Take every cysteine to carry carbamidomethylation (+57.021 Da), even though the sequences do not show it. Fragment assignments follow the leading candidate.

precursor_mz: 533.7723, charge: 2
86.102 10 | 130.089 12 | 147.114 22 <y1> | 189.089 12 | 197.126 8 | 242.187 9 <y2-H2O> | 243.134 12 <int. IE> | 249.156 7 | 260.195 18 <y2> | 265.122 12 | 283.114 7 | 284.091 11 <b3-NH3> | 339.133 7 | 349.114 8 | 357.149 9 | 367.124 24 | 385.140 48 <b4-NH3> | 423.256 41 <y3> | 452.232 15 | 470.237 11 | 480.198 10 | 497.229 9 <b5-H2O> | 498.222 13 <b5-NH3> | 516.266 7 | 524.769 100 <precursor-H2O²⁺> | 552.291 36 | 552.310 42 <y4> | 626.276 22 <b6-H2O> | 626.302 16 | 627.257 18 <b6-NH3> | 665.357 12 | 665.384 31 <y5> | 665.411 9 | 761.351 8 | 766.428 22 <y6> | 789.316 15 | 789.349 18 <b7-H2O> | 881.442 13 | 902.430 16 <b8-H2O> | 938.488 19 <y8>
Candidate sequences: {"QGDTIEYLK": "confident"}
Calculated mass: 1065.5342 Da
Precursor mass error: -3.9 ppm
Explained intensity: 63%
Backbone bonds with an ion: 7 of 8
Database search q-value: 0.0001
Residues whose order the peaks leave open: G2-D3

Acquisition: Source organism: Homo sapiens. The protease here was trypsin. Acquisition instrument: TripleTOF 5600.